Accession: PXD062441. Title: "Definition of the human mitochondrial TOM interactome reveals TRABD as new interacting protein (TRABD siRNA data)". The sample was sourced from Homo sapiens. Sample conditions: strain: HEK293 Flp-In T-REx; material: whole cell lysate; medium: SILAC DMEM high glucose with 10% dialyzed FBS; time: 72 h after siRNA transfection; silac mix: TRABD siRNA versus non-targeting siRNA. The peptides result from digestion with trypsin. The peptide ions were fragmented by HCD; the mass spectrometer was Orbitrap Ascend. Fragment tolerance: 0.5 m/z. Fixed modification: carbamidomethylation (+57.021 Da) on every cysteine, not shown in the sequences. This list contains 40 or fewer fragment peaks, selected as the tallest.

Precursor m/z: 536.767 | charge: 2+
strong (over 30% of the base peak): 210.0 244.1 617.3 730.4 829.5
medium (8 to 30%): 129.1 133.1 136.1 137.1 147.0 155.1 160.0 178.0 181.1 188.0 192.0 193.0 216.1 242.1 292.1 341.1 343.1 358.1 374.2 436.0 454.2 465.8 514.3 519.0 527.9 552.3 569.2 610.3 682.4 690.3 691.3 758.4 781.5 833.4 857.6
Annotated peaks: imm(Y) (136.1); a(2) (216.1); y(2) (242.1); b(2) (244.1); b(3) (343.1); y(4) (454.2); parent-H2O^2 (527.9); y(5) (617.3); y(6) (730.4); y(7) (829.5)
Ranked matches:
- DQVIYPDGR(+10), probability 99%
Mods: a heavy SILAC label on R9
Elemental formula: C40[13C]6H71N9[15N]4O16
Bond coverage: 5 of 8
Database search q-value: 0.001
Protein's organism: Homo sapiens
Measured neutral mass: 1071.519 Da
Order taken from the database: D1-Q2, P6-D7, G8-R9